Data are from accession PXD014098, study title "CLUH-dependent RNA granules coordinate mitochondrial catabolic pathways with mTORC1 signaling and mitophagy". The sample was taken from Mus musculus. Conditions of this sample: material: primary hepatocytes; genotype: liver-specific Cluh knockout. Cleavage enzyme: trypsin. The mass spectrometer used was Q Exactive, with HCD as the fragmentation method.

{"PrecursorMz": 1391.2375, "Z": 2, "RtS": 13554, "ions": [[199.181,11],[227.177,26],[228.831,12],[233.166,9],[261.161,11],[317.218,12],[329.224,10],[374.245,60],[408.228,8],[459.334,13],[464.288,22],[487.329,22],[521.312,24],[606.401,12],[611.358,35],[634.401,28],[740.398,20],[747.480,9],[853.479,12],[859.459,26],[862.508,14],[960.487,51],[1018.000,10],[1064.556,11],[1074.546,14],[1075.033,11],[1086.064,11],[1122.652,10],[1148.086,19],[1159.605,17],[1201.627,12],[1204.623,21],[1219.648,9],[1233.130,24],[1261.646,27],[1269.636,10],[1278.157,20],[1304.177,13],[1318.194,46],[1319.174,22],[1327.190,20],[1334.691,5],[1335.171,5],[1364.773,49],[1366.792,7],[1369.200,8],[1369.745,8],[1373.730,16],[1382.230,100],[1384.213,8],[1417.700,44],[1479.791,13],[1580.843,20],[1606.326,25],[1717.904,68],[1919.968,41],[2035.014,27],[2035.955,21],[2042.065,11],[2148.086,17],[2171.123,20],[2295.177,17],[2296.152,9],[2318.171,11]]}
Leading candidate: ILFIFIDSDHTDNQRILEFFGLK [99%]
Mods: none
Calculated monoisotopic mass: 2780.4538 Da
Matched intensity: 85%
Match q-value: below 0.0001
Stretches of unproven order: S8-D9, N13-Q14, R15-I16
Ions assigned: a2 199.181, b2 227.177, int LF-CO 233.166, int LF 261.161, y3 317.218, b3 374.245, int FIF 408.228, a4 459.334, y4 464.288, b4 487.329, int LFIF 521.312, a5 606.401, y5 611.358, b5 634.401, y6 740.398, b6 747.480, y7 853.479, y14²⁺ 859.459, b7 862.508, y16²⁺ 960.487, y17²⁺ 1018.000, b9 1064.556, y18²⁺ 1074.546, b18²⁺ 1086.064, y9 1122.652, y19²⁺ 1148.086, b19²⁺ 1159.605, b10 1201.627, y20²⁺ 1204.623, b20²⁺ 1233.130, b21²⁺ 1261.646, y21-NH3²⁺ 1269.636, y21²⁺ 1278.157, b22²⁺ 1318.194, y22²⁺ 1334.691, y11 1364.773, precursor-H2O²⁺ 1382.230, b12 1417.700, y12 1479.791, y13 1580.843, y14 1717.904, y16 1919.968, y17 2035.014, b17 2042.065, y18 2148.086, b18 2171.123, y19 2295.177, b19 2318.171